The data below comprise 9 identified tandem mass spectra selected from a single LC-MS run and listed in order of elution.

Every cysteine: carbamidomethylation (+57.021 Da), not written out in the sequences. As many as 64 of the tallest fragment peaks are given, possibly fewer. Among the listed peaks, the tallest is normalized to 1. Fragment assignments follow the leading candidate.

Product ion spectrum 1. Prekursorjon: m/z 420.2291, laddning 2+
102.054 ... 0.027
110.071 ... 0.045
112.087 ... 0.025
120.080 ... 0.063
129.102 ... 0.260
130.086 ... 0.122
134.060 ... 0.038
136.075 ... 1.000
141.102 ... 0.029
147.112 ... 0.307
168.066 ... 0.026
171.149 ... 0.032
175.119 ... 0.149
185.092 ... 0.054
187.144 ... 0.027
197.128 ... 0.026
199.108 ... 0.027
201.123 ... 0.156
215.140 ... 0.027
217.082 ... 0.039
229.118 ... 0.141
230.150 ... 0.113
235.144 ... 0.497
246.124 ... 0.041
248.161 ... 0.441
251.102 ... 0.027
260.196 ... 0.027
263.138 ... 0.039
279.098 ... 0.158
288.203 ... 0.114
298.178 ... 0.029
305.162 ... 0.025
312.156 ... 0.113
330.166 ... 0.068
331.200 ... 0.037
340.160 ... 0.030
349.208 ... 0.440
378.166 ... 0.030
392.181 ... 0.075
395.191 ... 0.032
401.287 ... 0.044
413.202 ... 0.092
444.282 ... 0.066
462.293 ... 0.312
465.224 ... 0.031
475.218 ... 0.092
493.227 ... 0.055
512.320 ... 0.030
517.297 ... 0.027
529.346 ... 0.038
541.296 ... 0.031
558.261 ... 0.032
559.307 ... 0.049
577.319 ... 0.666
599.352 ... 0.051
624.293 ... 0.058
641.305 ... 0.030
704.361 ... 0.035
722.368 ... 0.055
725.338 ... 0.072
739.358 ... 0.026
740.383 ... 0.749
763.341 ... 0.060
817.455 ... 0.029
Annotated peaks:
129.102	y1-18
130.086	y1-17
136.075	imm(Y)
147.112	y1
187.144	internal LT-28
197.128	internal LT-18
201.123	internal DL-28
215.140	internal LT
229.118	internal DL
230.150	y2-18
235.144	a2
248.161	y2
251.102	internal YD-28
263.138	b2
279.098	internal YD
312.156	internal DLT-18
330.166	internal DLT
331.200	y3-18
349.208	y3
378.166	b3
392.181	internal YDL
444.282	y4-18
462.293	y4
493.227	internal YDLT
559.307	y5-18
577.319	y5
722.368	y6-18
740.383	y6
Leading candidate: VYDLTTK, probability 99%
Theoretical neutral mass: 838.4436 Da | Precursor error: +0.0 ppm | Matched intensity: 79% | Bond coverage: 6 of 6

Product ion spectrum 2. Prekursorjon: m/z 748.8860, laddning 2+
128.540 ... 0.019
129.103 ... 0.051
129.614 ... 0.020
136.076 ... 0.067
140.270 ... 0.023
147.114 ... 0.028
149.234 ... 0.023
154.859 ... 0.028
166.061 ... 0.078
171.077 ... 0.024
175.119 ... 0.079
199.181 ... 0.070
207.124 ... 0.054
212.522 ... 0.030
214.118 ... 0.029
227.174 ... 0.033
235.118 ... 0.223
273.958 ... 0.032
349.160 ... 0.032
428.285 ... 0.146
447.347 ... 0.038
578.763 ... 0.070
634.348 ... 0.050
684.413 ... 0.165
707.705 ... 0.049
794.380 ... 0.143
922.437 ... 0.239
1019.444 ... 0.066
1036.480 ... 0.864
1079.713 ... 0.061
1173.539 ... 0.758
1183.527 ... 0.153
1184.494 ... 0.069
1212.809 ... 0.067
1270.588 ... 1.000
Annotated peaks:
175.119	y1
199.181	a2
207.124	internal PH-28
227.174	b2
235.118	internal PH
349.160	internal PHN
578.763	y10-17^2+
634.348	y6
794.380	y7
922.437	y8
1019.444	y9-17
1036.480	y9
1173.539	y10
1270.588	y11
Leading candidate: LLPHNQCGTTSIR, probability 99%
Theoretical neutral mass: 1495.7565 Da | Precursor error: +0.6 ppm | Matched intensity: 75% | Bond coverage: 7 of 12

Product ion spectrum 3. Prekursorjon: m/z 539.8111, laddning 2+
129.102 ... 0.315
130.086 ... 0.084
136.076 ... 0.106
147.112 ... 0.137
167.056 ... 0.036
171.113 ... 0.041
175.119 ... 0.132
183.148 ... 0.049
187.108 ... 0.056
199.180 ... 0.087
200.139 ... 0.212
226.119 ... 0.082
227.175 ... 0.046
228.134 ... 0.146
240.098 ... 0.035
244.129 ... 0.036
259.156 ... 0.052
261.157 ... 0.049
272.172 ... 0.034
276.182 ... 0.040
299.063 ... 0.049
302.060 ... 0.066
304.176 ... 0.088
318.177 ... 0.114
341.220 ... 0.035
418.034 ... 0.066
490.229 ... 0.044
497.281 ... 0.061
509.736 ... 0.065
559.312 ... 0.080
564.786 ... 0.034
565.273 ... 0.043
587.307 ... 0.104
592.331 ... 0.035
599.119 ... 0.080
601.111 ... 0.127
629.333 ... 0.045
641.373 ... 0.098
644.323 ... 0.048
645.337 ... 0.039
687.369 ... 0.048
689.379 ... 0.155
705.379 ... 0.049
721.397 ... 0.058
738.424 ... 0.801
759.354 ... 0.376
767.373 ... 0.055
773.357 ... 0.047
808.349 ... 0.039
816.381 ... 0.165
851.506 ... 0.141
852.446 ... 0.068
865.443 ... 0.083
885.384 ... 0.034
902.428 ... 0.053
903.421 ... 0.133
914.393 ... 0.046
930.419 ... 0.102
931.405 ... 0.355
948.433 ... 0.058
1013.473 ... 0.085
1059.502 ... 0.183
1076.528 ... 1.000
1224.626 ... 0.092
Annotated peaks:
129.102	y1-18
130.086	y1-17
136.076	imm(Y)
147.112	y1
199.180	a2
227.175	b2
259.156	y5-18^2+
592.331	y6
689.379	y7
852.446	y8
Leading candidate: LLYPGVTSTK, probability 90%
Theoretical neutral mass: 1077.6070 Da | Precursor error: +0.6 ppm | Matched intensity: 15% | Bond coverage: 4 of 9
Probably co-isolated: RFPWGDGNK, 2+, precursor 538.77. Ions: y2 261.157, b2 304.176, y3 318.177, y5 490.229, b4 587.307, b6 759.354, y7 773.357, b7 816.381, b8 930.419

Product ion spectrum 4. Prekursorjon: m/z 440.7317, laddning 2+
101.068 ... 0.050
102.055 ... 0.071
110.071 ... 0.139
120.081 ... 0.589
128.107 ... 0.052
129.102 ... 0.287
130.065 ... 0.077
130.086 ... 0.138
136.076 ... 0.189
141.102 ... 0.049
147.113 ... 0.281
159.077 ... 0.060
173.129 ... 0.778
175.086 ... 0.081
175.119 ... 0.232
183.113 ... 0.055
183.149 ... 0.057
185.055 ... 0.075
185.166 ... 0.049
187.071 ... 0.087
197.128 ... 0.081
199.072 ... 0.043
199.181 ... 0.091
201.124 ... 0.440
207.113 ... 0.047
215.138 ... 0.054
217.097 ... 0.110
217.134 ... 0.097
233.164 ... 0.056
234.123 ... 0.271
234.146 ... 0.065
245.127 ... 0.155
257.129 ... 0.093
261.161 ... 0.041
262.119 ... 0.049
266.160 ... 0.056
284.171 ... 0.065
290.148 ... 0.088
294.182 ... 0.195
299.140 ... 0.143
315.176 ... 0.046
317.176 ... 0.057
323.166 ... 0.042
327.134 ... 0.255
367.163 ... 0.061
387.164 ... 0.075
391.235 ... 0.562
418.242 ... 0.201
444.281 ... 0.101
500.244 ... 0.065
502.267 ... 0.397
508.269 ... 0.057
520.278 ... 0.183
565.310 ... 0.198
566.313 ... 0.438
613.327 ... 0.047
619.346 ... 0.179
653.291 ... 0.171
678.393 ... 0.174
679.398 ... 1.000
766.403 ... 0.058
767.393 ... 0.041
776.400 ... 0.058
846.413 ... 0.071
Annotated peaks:
102.055	imm(E)
120.081	imm(F)
129.102	y1-18
130.086	y1-17
147.113	y1
234.123	a2
262.119	b2
294.182	y2
391.235	y3
502.267	y4-18
520.278	y4
619.346	y5
Leading candidate: NFVEPFK, probability 99%
Theoretical neutral mass: 879.4491 Da | Precursor error: -0.2 ppm | Matched intensity: 31% | Bond coverage: 5 of 6

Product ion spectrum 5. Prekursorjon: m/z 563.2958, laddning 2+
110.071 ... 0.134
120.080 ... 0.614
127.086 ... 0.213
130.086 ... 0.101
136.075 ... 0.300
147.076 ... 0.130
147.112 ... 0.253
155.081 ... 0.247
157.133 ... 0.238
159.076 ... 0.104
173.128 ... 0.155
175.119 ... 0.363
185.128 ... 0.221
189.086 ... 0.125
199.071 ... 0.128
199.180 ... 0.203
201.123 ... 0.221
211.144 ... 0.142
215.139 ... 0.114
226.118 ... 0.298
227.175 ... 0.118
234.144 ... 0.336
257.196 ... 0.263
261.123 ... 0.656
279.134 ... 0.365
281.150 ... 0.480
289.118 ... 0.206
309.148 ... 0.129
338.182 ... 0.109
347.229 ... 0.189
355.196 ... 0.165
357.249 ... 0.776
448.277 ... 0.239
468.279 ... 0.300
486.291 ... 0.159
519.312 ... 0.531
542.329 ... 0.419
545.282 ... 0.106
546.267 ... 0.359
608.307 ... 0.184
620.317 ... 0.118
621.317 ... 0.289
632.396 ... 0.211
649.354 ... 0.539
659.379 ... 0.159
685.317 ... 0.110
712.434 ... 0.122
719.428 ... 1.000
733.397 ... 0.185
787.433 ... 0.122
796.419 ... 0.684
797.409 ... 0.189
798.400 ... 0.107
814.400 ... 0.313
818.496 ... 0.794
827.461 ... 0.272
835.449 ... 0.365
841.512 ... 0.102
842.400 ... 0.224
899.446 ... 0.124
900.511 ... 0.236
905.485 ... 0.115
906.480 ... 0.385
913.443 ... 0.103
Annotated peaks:
120.080	imm(F)
130.086	y1-17
136.075	imm(Y)
147.112	y1
189.086	a2
199.071	b2-18
357.249	y3
468.279	y4-18
486.291	y4
649.354	y5
796.419	y6
Leading candidate: ESLFYEPIK, probability 99%
Theoretical neutral mass: 1124.5754 Da | Precursor error: +1.5 ppm | Matched intensity: 23% | Bond coverage: 5 of 8

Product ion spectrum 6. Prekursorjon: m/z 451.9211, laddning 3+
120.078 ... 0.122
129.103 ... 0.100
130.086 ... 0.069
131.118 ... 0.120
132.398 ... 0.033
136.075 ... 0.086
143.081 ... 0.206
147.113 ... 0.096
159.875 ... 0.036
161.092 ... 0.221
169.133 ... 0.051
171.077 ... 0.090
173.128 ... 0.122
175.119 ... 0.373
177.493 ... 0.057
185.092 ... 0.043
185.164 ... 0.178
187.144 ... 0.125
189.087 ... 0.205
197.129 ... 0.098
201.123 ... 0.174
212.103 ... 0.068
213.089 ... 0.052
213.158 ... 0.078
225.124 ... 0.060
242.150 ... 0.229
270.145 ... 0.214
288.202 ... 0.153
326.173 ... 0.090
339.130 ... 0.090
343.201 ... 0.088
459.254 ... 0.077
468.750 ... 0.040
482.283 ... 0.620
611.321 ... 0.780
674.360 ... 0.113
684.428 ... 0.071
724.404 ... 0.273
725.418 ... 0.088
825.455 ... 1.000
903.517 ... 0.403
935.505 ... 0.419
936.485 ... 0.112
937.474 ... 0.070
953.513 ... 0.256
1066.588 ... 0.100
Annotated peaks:
161.092	a2
171.077	b2-18
173.128	internal TV-28
175.119	y1
185.164	internal VL-28
189.087	b2
201.123	internal TV
213.158	internal VL
242.150	internal LQ
270.145	b3-18
288.202	y2
468.750	y8-17^2+
482.283	y4
611.321	y5
724.404	y6
725.418	b7-18
825.455	y7
935.505	y8-18
936.485	y8-17
953.513	y8
1066.588	y9
Leading candidate: STVLQTLEGHLR, probability 99%
Theoretical neutral mass: 1352.7412 Da | Precursor error: +0.2 ppm | Matched intensity: 70% | Bond coverage: 9 of 11

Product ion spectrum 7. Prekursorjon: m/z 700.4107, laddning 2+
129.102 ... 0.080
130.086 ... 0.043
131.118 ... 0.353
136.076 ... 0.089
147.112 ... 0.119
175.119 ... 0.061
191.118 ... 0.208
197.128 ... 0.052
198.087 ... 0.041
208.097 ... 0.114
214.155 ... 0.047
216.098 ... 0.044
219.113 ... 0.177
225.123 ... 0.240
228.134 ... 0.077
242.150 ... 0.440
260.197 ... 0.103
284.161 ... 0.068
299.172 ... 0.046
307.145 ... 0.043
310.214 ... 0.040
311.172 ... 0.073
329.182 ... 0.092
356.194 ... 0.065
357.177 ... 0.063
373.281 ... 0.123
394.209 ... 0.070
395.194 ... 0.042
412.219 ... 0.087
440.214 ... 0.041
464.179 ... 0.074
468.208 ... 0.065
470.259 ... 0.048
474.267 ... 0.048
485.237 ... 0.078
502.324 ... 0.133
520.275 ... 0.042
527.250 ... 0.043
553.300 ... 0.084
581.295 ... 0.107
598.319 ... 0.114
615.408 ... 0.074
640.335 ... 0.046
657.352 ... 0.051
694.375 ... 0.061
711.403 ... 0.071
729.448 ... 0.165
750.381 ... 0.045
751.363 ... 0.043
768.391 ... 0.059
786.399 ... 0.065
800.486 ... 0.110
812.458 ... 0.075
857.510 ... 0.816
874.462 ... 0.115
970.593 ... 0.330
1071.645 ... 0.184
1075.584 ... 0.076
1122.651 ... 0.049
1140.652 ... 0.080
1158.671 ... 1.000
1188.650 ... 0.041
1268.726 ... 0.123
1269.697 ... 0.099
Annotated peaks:
129.102	y1-18
130.086	y1-17
147.112	y1
198.087	internal QS-18
214.155	a2
216.098	internal QS
225.123	b2-17
228.134	internal NL
242.150	b2
260.197	y2
299.172	internal ANL
311.172	b3-18
329.182	b3
356.194	internal LGAN
357.177	internal NLE
373.281	y3
412.219	b4-18
470.259	internal NLEL
502.324	y4
615.408	y5
729.448	y6
768.391	b8-17
800.486	y7
857.510	y8
970.593	y9
1071.645	y10
1140.652	y11-18
1158.671	y11
1268.726	y12-18
1269.697	y12-17
Leading candidate: LQSTLGANLELLK, probability 99%
Theoretical neutral mass: 1398.8082 Da | Precursor error: -1.0 ppm | Matched intensity: 65% | Bond coverage: 11 of 12

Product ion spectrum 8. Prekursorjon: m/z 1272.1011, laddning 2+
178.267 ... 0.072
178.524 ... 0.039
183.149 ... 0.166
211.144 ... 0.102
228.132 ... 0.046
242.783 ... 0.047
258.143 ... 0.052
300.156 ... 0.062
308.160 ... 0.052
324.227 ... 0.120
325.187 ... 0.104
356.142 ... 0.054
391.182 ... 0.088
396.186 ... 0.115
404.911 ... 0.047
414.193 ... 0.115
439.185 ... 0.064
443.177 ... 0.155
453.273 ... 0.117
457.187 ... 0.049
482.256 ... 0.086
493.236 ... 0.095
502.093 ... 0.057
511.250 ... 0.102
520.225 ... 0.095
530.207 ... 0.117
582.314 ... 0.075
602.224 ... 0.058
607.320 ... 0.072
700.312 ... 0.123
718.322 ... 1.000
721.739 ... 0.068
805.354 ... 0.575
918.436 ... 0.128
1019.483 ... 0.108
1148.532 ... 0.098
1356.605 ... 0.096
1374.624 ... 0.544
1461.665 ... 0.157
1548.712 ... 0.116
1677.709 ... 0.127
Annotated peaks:
183.149	internal PI-28
211.144	internal PI
228.132	internal LN
258.143	y2-18
300.156	b3
324.227	internal PIL
325.187	internal LNP
356.142	internal PEE
391.182	y3
396.186	b4-18
414.193	b4
443.177	internal SPEE
453.273	internal PILE
493.236	b5-18
511.250	b5
520.225	y4
582.314	internal PILEE
607.320	b6-17
700.312	y6-18
718.322	y6
805.354	y7
918.436	y8
1019.483	y9
1148.532	y10
1356.605	y12-18
1374.624	y12
1461.665	y13
1548.712	y14
1677.709	y15
Leading candidate: EGLNPILEESSPEETLSPTEDEK, probability 99%
Theoretical neutral mass: 2542.1810 Da | Precursor error: +2.6 ppm | Matched intensity: 86% | Bond coverage: 14 of 22

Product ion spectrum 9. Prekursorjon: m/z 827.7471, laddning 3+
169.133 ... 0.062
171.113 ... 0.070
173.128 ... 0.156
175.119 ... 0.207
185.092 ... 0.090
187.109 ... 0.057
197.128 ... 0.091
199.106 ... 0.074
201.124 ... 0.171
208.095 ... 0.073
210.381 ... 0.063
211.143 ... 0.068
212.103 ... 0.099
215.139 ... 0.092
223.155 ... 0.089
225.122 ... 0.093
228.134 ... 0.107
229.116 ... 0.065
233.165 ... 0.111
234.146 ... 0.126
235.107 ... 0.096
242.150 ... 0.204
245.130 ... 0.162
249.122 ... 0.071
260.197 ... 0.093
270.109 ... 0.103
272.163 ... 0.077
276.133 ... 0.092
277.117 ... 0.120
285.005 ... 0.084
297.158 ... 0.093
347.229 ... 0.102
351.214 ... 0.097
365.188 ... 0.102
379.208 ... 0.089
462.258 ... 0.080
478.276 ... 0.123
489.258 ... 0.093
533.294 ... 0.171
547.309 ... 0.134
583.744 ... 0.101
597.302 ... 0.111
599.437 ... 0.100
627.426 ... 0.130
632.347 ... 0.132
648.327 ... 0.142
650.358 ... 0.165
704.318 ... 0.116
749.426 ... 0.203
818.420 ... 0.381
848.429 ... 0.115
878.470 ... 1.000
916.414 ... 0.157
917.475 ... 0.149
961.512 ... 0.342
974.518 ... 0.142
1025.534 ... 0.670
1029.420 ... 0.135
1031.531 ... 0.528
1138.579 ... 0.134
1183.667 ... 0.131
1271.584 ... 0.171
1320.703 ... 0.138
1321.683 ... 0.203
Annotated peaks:
225.122	b2-17
242.150	b2
260.197	y2
347.229	y3
547.309	y5
704.318	b12^2+
848.429	y8
917.475	y16^2+
961.512	y9
Leading candidate: LQFGSDHENIEHILDSVAESLK, probability 90%
Theoretical neutral mass: 2480.2183 Da | Precursor error: +0.5 ppm | Matched intensity: 14% | Bond coverage: 8 of 21
Probably co-isolated: LGAHVTAVEFLNSIGGVGIDAEVSK, 3+, precursor 828.44. Ions: b2 171.113, y2 234.146, b4 379.208, y4 462.258, b5 478.276, y5 533.294, b7 650.358, b8 749.426, y8 818.420, b9 878.470, y10 974.518, b10 1025.534, y11 1031.531

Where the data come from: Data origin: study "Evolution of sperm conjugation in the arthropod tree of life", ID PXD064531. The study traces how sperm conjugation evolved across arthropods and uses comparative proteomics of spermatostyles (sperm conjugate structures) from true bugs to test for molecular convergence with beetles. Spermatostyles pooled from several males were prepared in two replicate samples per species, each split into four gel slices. The sample: organism: Cuerna striata; material: spermatostyles (pooled from several males); extract: SDS-PAGE gel slice, in-gel tryptic digest; fraction: gel slice 3. Digestion was done with trypsin. The instrument in this experiment was Orbitrap Fusion Lumos.